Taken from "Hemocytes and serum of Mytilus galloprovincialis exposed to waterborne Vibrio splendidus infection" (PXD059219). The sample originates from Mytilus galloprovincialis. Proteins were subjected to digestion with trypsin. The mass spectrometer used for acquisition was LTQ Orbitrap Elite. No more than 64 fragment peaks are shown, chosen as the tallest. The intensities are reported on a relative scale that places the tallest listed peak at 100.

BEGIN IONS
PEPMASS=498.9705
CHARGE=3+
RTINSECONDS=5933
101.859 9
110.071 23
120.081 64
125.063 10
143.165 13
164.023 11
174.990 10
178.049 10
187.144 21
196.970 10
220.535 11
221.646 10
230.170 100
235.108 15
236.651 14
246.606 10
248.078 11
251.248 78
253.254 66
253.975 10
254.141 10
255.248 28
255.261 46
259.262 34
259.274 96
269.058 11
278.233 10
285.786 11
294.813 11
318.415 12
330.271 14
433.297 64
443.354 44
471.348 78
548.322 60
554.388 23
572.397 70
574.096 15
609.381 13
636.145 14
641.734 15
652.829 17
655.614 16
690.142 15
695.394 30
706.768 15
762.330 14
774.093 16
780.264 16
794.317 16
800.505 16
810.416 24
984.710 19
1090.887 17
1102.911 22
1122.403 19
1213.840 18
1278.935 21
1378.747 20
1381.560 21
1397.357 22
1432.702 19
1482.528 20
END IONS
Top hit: K(+229.16)ITIDFDGK(+229.16) - 95%
Elemental formula: C63[13C]8H117N13[15N]2O19; Monoisotopic mass: 1493.8859 Da; Bond coverage: 6 of 8; Organism: Mytilus galloprovincialis; Precursor neutral mass: 1493.890 Da
Peak assignments:
cleaved tag	230.170
b2	471.348
b3	572.397
y2	433.297
immonium F	120.081
y3	548.322
a2	443.354
y4	695.394
y5	810.416
b3-18	554.388
b5	800.505
a1	330.271